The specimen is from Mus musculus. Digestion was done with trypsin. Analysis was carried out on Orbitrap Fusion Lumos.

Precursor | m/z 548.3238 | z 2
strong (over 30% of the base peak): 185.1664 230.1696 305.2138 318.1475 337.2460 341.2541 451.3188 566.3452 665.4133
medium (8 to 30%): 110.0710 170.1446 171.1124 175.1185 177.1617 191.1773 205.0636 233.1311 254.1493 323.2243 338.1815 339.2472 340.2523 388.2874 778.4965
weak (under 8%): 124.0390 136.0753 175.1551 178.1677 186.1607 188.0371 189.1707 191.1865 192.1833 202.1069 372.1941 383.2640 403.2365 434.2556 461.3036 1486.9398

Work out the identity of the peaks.
451.3188 y1, 566.3452 y2, 665.4133 y3, 778.4965 y4, 171.1124 b2, 318.1475 b3, 254.1493 b3-CH4SO, 305.2138 whole tag

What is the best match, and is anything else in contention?
LGM(ox)IVDK(tmtpro)
Match confidence: 99%

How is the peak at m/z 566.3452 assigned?
m/z 566.3452 corresponds to y2, i.e. the last 2 residues (DK), charge 1+.

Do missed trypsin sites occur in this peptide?
No site was missed.

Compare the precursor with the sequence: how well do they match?
Theoretical m/z = 548.3238, thus error = 0.0 ppm.

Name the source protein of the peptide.
Calumenin (Calu, Q6XLQ8), residues 73 to 79.